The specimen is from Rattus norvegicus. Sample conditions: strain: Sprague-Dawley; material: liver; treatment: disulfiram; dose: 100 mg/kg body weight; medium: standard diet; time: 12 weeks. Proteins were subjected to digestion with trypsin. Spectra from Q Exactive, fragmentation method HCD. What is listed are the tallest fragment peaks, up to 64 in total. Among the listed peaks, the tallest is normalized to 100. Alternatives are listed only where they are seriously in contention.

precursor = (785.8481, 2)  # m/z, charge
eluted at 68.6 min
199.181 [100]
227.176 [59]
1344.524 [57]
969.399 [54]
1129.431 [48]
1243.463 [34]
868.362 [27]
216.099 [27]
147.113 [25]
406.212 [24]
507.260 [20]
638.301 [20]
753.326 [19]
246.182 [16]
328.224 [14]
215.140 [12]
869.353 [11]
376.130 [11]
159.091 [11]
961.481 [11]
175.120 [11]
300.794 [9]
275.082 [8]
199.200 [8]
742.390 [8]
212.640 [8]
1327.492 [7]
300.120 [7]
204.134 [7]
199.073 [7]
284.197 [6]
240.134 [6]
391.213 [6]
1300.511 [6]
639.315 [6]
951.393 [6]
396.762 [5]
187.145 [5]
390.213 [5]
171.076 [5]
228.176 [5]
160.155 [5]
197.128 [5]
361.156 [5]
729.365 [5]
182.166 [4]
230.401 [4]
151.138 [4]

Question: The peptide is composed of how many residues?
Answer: A total of 13 residues.

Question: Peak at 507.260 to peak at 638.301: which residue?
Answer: Observed difference: 131.041. Matching residue: methionine (M). Residue mass: 131.040.

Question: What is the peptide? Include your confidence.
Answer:
  ILTNC(+57.02)TDDMTC(+57.02)VK: 99%

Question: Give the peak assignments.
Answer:
y1+: 147.113
y2+: 246.182
y3+: 406.212
y4+: 507.260
y5+: 638.301
y6+: 753.326
y7+: 868.362
y8+: 969.399
y9+: 1129.431
y11+: 1344.524
b2+: 227.176
b3+: 328.224
y8-H2O+: 951.393
y11-NH3+: 1327.492
a2+: 199.181
int LT-CO: 187.145
int LT-H2O: 197.128
int LT: 215.140
int TN: 216.099
int NC(+57.02): 275.082
int TC(+57.02)V: 361.156
int TNC(+57.02): 376.130

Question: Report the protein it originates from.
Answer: 4-trimethylaminobutyraldehyde dehydrogenase (Aldh9a1, Q9JLJ3), residues 377 to 389.

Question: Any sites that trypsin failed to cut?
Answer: None were missed.

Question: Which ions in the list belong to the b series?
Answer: b2 and b3.